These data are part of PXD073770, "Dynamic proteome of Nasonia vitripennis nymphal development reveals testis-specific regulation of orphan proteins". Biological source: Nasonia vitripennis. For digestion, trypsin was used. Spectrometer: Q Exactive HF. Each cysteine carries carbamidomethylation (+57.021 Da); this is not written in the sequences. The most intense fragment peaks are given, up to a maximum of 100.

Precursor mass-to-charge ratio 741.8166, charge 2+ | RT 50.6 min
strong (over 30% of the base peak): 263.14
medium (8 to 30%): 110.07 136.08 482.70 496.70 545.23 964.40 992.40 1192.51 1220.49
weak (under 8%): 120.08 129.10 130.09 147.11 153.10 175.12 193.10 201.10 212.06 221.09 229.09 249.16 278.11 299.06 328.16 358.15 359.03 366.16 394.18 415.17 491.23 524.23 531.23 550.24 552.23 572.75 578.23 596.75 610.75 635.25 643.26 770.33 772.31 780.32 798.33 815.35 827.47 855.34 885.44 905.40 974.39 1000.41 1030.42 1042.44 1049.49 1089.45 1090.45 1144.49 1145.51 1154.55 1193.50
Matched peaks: y2 +PF = 263.14, y3 +M = 394.18, y4 +P = 491.23, y8 = 905.40, y9 +H = 1042.44, b2 +GY = 221.09, b3 +G = 278.11, b5 +YH = 578.23, b6 +G = 635.25, b8 +YG = 855.34, b9 +H = 992.40, b9(2+) = 496.70, b10 +P = 1089.45, b10(2+) = 545.23, b11 +M = 1220.49, b11(2+) = 610.75, b9-H2O = 974.39, a2 = 193.10, a5 = 550.24, a9 = 964.40, int. GYH = 358.15, int. HPM = 366.16, int. GYHG = 415.17, H immonium = 110.07, F immonium = 120.08, Y immonium = 136.08, b10 13C = 1090.45
Proposed peptide: GYGYHGYGHPMPF
Chance of being right: 0.99
PTMs: none
Calculated mass: 1481.6187 Da
Error: -0.0 ppm
Bond coverage: 9 of 12
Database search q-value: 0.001
From protein: Uncharacterized protein (100118531, A0A7M6UVR8)
Organism: Nasonia vitripennis
Measured neutral mass: 1481.619 Da
Cleavage: one end was not made by the enzyme
Order not shown by the fragments: G1-Y2, Y7-G8, P12-F13